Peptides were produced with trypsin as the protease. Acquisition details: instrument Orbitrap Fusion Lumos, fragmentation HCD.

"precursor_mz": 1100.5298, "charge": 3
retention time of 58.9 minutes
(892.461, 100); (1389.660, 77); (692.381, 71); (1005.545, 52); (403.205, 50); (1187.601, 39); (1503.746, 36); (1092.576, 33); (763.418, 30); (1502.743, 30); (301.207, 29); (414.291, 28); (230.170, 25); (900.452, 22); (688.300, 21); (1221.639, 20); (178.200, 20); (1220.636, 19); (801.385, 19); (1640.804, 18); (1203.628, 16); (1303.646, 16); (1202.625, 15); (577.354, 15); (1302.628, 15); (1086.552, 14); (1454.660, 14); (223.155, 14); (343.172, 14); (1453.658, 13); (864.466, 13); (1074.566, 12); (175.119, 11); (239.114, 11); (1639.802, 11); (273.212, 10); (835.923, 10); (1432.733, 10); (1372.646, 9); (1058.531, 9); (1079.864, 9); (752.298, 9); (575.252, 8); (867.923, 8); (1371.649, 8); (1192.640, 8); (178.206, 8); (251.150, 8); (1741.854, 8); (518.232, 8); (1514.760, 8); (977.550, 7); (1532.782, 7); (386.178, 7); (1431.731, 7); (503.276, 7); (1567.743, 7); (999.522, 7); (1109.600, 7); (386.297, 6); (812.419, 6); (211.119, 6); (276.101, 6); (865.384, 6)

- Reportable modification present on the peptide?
  Yes, modified as follows: a TMT 6/10/11-plex tag on the N-terminus, oxidation on M10 and oxidation on M23.

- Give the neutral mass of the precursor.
  Result 3298.568 Da; calc: (m/z − 1.00728) × 3.

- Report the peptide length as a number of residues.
  27 residues in total.

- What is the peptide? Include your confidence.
  1) [TMT6plex]-ALYDAELSQM[Oxidation]QTHISDTSVVLSM[Oxidation]DNNR: 99%

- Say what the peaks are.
  175.12: y1
211.12: internal-TH-CO
223.16: internal-HI-CO
230.17: cleaved tag
239.11: internal-TH
251.15: internal-HI
273.21: a1
276.10: internal-QM[Oxidation]
301.21: b1
386.18: y3-NH3
386.30: a2
403.21: y3
414.29: b2
518.23: y4
577.35: b3
688.30: y6-CH4SO
692.38: b4
752.30: y6
763.42: b5
801.39: y7-CH4SO
864.47: a6
865.38: y7
892.46: b6
900.45: y8-CH4SO
977.55: a7
999.52: y9-CH4SO
1005.55: b7
1074.57: b8-H2O
1086.55: y10-CH4SO
1092.58: b8
1187.60: y11-CH4SO
1192.64: a9
1202.63: b9-H2O
1203.63: b9-H2O isotope
1220.64: b9
1221.64: b9 isotope
1302.63: y12-CH4SO
1389.66: y13-CH4SO
1431.73: b11-CH4SO
1432.73: b11-CH4SO isotope
1453.66: y13
1454.66: y13 isotope
1502.74: y14-CH4SO
1503.75: y14-CH4SO isotope
1532.78: b12-CH4SO
1639.80: y15-CH4SO
1640.80: y15-CH4SO isotope

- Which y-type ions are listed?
  y1, y3, y4, y6, y7 and y13.

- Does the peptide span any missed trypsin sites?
  No missed sites.

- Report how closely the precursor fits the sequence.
  The theoretical value, m/z 1100.5289, yields a relative error of +0.8 ppm.

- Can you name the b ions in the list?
  b1, b2, b3, b4, b5, b6, b7, b8 and b9.